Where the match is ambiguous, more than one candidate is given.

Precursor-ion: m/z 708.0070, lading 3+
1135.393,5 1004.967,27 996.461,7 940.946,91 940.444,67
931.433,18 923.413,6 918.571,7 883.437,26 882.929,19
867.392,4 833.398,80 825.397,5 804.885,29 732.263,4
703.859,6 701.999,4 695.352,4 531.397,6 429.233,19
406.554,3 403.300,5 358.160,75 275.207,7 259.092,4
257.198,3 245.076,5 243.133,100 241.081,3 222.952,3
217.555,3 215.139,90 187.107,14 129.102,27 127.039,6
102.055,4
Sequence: IEDVGSDEEDDSGKDKKKK
ID confidence: near certain
PTMs: none
Cleavages seen: 10 of 18
Neutral mass: 2120.999 Da
Explained peaks:
m/z 275.207: y2
m/z 403.300: y3
m/z 531.397: y4
m/z 918.571: y8
m/z 703.859: y12++
m/z 804.885: y14++
m/z 833.398: y15++
m/z 882.929: y16++
m/z 940.444: y17++
m/z 1004.967: y18++
m/z 243.133: b2
m/z 358.160: b3
m/z 129.102: y1-H2O
m/z 257.198: y2-H2O
m/z 931.433: y17-H2O++
m/z 996.461: y18-NH3++
m/z 215.139: a2
m/z 701.999: precursor-H2O+++
m/z 241.081: int EE-H2O
m/z 245.076: int ED
m/z 259.092: int EE
m/z 102.055: E immonium
m/z 883.437: y16++ iso1
m/z 940.946: y17++ iso1

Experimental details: The sample material stems from Homo sapiens. Conditions of this sample: method: strong cation exchange fractionation; extract: strong cation exchange peptide fraction; fraction: SCX fraction 4. The digest was prepared with trypsin. Fragmentation: HCD.